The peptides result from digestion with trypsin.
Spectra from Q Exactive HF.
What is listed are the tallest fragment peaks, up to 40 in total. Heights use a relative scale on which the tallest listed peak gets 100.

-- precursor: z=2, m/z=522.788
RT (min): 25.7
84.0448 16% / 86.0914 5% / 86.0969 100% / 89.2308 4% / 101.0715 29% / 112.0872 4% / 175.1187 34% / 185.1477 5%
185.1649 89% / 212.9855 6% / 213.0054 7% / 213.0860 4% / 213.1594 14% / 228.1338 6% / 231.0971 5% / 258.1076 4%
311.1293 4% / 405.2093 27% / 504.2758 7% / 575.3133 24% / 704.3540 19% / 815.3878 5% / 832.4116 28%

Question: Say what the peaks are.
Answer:
mz,ion
84.0448,imm(E-H2O)
86.0969,imm(L/I)
101.0715,imm(Q)
112.0872,imm(R-NH3)
175.1187,y1+
185.1649,a2+
213.0860,int. TE-H2O
213.1594,b2+
228.1338,int. VQ
231.0971,int. TE
258.1076,int. QE
405.2093,y3+
504.2758,y4+
575.3133,y5+
704.3540,y6+
815.3878,y7-NH3+
832.4116,y7+

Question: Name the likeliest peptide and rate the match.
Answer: LVQEAVTER
Match probability: 99%

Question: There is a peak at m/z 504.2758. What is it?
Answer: The peak at m/z 504.2758 is assigned to y4+, which represents the last 4 residues (VTER), charge 1+.